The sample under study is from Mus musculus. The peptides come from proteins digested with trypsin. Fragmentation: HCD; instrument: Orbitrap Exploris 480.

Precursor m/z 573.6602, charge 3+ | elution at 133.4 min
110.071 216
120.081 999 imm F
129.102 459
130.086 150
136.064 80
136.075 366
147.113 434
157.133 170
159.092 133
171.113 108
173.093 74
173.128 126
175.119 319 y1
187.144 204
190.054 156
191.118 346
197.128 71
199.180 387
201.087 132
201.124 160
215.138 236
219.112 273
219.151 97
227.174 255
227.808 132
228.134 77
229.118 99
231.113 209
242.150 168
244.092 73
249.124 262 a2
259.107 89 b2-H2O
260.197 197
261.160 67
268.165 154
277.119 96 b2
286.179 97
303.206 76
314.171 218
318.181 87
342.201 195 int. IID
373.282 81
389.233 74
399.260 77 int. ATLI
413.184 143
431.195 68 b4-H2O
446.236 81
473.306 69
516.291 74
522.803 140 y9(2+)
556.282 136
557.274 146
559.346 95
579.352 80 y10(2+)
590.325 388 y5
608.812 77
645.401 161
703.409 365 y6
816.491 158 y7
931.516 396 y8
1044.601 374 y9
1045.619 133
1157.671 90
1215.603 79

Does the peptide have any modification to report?
The answer is no.

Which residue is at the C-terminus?
Arginine, symbol R.

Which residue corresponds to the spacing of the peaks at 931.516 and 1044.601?
The spacing comes out at 113.085. That corresponds to leucine or isoleucine (L/I), residue mass 113.084.

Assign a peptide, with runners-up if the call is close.
EFATLIIDILSEAKR
How sure: confident
Alternative assignments: none close

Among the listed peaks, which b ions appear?
b2.

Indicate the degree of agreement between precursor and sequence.
The m/z calculates to 573.6611, so the error is -1.5 ppm.

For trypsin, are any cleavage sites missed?
1, namely after K14.

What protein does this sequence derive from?
ARF GTPase-activating protein GIT1 (Git1, Q68FF6), residues 348 to 362.